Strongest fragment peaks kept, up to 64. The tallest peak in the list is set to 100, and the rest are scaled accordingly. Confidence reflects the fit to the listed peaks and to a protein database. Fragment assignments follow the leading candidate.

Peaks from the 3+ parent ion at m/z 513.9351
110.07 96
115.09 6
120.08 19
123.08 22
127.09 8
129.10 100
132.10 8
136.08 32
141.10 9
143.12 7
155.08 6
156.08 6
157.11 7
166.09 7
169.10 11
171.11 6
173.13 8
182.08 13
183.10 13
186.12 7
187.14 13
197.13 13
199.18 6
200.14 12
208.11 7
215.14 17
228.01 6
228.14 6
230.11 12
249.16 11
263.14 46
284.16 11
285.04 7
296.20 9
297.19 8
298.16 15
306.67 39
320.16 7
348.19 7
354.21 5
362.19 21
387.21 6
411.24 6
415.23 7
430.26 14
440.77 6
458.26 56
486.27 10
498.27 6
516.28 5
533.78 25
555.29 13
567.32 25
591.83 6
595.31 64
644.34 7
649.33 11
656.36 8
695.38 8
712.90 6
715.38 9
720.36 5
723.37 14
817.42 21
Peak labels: y1 +F (166.09) | y2 +P (263.14) | y3 +G (320.16) | y6 +KNS (649.33) | y7 +A (720.36) | y8 +P (817.42) | b3 +RMV (387.21) | b4 +A (458.26) | b5 +H (595.31) | b5++ (298.16) | b6 +Q (723.37) | b6++ (362.19) | a4 (430.26) | a5 (567.32) | a6 (695.38) | internal PAK (297.19) | internal PAKN (411.24) | internal PAKNS (498.27) | internal PAKNSG (555.29) | imm H (110.07) | imm F (120.08)
Interpretation: RMVAHQPAKNSGPF (firm)
PTMs: none; Formula: C67H106N22O18S; Theoretical neutral mass: 1538.7776 Da; Precursor mass error: +3.8 ppm; Explained intensity: 47%; Protein's organism: Nitrospira moscoviensis; Observed mass: 1538.783 Da; Residues whose order the peaks leave open: R1-V3, K9-S11

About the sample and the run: Organism of origin: Nitrospira moscoviensis. Recorded for this sample: strain: M-1; genome: NZ_CP011801.1; material: cells; medium: NOB mineral salts medium with nitrite; setting: membrane bioreactor, steady state; extract: membrane protein fraction (DDM solubilised). The digestion used chymotrypsin. Tandem mass spectra were obtained on Q Exactive.